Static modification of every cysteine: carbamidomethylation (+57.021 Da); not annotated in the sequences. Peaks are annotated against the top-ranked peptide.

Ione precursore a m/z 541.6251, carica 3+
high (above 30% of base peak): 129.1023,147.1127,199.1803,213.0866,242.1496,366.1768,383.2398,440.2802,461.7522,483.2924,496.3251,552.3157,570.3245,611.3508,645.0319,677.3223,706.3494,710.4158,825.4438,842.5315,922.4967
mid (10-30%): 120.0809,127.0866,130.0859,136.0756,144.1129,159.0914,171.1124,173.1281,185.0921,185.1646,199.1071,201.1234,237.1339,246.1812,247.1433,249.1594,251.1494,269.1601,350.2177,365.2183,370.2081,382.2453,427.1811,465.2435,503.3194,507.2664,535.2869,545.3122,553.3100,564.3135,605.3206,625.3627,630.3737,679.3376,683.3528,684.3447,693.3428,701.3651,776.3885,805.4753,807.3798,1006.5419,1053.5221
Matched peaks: y1-H2O (129.1023), y1-NH3 (130.0859), y1 (147.1127), int IS-CO (173.1281), int PD-CO (185.0921), int IS (201.1234), int PD (213.0866), int HV (237.1339), b4++ (242.1496), y2 (246.1812), int LH (251.1494), int LHV (350.2177), int DLH (366.1768), b3 (370.2081), y3 (383.2398), int PDVD (427.1811), y8++ (461.7522), int VDLH (465.2435), b4 (483.2924), y4 (496.3251), b5-H2O (552.3157), b5 (570.3245), y5 (611.3508), int PDVDLH (677.3223), b6-H2O (683.3528), b6-NH3 (684.3447), b6 (701.3651), y6 (710.4158), y7 (825.4438), y8 (922.4967)
Interpretation: [+43.0058]-TPKISMPDVDLHVK
Estimated confidence: confident, 99%
PTMs: carbamylation on the N-terminus; Formula: C71H119N19O22S; Monoisotopic mass: 1621.8498 Da; Precursor mass error: +2.3 ppm; Cleavages seen: 11 of 13; From protein: Neuroblast differentiation-associated protein AHNAK (AHNAK, Q09666); Protein's organism: Homo sapiens

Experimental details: Sampled organism(s): Homo sapiens. Sample details: strain: LoVo. Proteins were cut into peptides with trypsin. Fragmentation | HCD.